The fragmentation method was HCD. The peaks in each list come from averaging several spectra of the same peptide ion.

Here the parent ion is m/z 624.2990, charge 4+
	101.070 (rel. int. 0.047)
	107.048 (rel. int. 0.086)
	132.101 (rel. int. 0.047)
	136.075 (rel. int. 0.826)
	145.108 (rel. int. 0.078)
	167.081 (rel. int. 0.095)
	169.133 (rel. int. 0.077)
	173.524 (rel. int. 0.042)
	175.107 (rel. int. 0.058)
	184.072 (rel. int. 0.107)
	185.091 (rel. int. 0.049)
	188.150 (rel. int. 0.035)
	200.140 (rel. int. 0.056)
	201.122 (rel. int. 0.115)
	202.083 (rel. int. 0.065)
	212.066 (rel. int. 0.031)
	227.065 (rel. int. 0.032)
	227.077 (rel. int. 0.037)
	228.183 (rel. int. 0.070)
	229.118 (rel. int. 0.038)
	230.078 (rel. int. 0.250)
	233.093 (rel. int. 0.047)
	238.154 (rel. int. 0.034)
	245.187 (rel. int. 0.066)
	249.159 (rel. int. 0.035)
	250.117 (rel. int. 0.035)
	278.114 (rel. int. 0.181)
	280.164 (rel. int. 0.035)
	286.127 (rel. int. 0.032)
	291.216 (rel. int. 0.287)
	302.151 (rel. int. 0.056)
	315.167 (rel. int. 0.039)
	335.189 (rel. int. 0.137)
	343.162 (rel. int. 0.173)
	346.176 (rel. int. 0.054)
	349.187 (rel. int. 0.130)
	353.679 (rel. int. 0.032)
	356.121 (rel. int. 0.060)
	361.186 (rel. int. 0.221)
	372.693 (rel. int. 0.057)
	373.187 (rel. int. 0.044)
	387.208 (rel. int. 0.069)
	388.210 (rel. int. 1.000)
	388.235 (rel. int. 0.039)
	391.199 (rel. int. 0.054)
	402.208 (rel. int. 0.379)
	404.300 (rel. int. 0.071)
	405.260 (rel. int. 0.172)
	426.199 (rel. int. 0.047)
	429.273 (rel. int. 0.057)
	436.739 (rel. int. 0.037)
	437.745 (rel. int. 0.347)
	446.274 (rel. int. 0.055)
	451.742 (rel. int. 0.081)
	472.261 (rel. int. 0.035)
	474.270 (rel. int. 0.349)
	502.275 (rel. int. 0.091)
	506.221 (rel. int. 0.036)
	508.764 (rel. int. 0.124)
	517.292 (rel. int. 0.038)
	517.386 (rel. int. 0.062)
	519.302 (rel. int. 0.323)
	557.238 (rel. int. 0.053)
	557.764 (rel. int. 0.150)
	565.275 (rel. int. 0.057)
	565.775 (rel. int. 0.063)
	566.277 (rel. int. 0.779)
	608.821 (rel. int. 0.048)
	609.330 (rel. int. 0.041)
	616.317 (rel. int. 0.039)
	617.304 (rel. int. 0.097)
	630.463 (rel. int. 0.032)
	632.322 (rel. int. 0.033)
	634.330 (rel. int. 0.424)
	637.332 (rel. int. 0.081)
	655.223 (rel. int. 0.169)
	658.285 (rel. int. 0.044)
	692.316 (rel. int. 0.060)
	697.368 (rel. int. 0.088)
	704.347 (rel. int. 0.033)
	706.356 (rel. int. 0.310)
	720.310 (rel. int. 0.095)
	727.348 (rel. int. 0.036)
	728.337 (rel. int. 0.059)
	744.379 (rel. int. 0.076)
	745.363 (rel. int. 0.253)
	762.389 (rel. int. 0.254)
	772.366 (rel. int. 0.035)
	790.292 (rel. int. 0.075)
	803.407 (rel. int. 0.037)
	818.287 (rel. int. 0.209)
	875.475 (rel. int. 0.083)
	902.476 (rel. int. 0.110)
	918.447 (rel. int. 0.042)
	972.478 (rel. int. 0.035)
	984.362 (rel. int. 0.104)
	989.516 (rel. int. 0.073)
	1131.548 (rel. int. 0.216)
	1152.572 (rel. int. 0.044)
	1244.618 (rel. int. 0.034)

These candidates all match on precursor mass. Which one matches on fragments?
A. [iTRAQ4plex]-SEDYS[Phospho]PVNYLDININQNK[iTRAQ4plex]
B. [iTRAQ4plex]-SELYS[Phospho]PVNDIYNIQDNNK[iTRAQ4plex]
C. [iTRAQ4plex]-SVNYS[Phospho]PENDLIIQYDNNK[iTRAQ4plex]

B: [iTRAQ4plex]-SELYS[Phospho]PVNDIYNIQDNNK[iTRAQ4plex]. The number of matched b and y ions is 4 for A, 11 for B and 4 for C.

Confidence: firm, 99%
Annotated peaks: {"imm Q": 101.070, "imm Y": 136.075, "whole tag": 145.108, "int(DI-CO)": 201.122, "int(ND-CO)": 202.083, "int(DI)": 229.118, "int(ND)": 230.078, "int(YN-CO)": 250.117, "int(YN)": 278.114, "y1": 291.216, "int(NDI)": 343.162, "b2": 361.186, "y5-H2O 2+": 372.693, "y5-NH3 2+": 373.187, "y2-NH3": 388.235, "int(IYN)": 391.199, "y2": 405.260, "int(PVND)": 426.199, "a3": 446.274, "b3": 474.270, "y3-NH3": 502.275, "int(NDIY)": 506.221, "y3": 519.302, "a4": 609.330, "y4-H2O": 616.317, "y4-NH3": 617.304, "y4": 634.330, "b4": 637.332, "b5-H3PO4": 706.356, "y5-H2O": 744.379, "y5-NH3": 745.363, "y5": 762.389, "b6-H3PO4": 803.407, "y6": 875.475, "b7-H3PO4": 902.476, "y7": 989.516, "b9-H3PO4": 1131.548, "y8": 1152.572}